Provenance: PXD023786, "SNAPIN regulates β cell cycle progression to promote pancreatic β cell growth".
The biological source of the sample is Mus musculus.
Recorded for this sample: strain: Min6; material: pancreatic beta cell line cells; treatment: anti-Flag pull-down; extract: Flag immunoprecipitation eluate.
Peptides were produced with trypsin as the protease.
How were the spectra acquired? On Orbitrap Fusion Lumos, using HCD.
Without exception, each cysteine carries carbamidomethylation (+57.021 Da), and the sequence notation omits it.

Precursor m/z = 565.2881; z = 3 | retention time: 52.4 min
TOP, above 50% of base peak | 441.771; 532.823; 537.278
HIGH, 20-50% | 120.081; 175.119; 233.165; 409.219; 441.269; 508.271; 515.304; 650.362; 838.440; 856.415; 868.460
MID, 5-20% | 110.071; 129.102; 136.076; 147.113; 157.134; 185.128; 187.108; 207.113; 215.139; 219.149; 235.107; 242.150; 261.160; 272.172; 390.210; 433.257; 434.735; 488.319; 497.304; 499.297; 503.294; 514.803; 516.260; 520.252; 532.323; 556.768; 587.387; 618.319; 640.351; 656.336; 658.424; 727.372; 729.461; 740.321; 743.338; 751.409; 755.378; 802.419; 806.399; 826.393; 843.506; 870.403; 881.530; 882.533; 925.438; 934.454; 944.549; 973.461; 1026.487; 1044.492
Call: LQREEAESTLQSFR
ID confidence: 99%
PTMs: none | Formula: C71H116N22O26 | Theoretical neutral mass: 1692.8431 Da | Explained intensity: 30% | Cleavages seen: 9 of 13 | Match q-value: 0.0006 | From protein: Vimentin (Vim, P20152) | Taxon: Mus musculus | Neutral mass: 1692.842 Da
Peak assignments: y1 at 175.119; y3 at 409.219; y4 at 537.278; y5 at 650.362; y6 at 751.409; y7 at 838.440; b2 at 242.150; b5 at 656.336; b6 at 727.372; b7 at 856.415; b9 at 1044.492; y4-NH3 at 520.252; b8-H2O at 925.438; b9-H2O at 1026.487; imm F at 120.081